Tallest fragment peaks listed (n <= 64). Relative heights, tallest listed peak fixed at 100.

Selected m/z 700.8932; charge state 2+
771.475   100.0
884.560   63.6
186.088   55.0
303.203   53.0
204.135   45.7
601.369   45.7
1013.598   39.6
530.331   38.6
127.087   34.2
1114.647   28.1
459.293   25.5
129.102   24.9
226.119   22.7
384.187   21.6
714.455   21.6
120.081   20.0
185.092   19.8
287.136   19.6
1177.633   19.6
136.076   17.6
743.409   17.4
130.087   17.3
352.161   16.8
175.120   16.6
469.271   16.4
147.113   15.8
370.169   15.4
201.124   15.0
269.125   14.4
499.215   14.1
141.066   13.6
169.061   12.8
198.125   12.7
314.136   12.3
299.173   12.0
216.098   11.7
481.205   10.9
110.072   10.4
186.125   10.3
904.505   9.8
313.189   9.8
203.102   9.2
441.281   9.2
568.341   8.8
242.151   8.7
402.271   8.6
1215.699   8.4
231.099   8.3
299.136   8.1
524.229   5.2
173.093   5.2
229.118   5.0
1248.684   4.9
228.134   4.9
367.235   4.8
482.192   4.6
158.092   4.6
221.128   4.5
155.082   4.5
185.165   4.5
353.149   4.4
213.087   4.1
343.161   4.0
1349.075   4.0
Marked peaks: y_1 +K (147.113), y_2 +G (204.135), y_3 +V (303.203), y_4 +V (402.271), y_5 +G (459.293), y_6 +A (530.331), y_7 +A (601.369), y_8 +L (714.455), y_9 +G (771.475), y_10 +L (884.560), y_11 +E (1013.598), y_12 +T (1114.647), y_13 +T (1215.699), b_2 +AN (186.088), b_3 +T (287.136), y_1-H2O (129.102), y_1-NH3 (130.087), y_2-H2O (186.125), b_2-NH3 (169.061), b_3-H2O (269.125), b_4-H2O (370.169), b_5-H2O (499.215), a_2 (158.092), internal-TT-H2O (185.092), internal-TT (203.102), internal-TE-H2O (213.087), internal-NT (216.098), internal-AGV (228.134), internal-TE (231.099), internal-GLA (242.151), internal-AAGV (299.173), internal-GLAA (313.189)
Plausible peptides:
#1 ANTTELGLAAGVVGK: 99%
Mods: none | Error: +3.4 ppm | Explained intensity: 68% | Bonds covered: 13 of 14 | Protein match: aldehyde dehydrogenase (NAD(+)) (BJF96_g7312, A0A2J8DZ44) | Location: 418-432 | Protein's organism: Verticillium dahliae | Neutral mass: 1399.772 Da | Residues the ladder does not order: A1-N2

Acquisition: Species of origin: Verticillium dahliae JR2. The sample: strain: JR2; material: mycelium; medium: potato dextrose medium; time: 72 h growth; extract: GFP-Trap affinity pull-down. The protein sample was treated with trypsin for digestion. Recorded on Q Exactive HF. Fragments with a clear isotope pattern were recalculated as singly charged ions.